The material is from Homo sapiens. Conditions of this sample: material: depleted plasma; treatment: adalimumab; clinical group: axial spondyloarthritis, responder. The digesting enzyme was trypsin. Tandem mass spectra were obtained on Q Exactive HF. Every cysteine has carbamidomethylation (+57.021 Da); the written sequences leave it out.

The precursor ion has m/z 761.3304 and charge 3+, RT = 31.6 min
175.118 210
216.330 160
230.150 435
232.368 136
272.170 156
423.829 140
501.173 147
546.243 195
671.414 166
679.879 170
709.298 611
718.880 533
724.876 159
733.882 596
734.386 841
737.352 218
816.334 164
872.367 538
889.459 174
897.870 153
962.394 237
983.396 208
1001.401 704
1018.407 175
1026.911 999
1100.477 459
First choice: TKEEYGHSEVVEYYCNPR, carrying a sodium ion in place of a proton (+21.982 Da) at an undetermined site [0.90]
Taxon: Homo sapiens
Observed mass: 2280.969 Da
Peaks accounted for:
175.118,y1
230.150,b2
272.170,y2
546.243,y4
709.298,y5
816.334,y13(2+)
872.367,y6
897.870,y14(2+)
962.394,y15(2+)
983.396,y7-H2O
1001.401,y7
1018.407,y16-NH3(2+)
1026.911,y16(2+)
1100.477,y8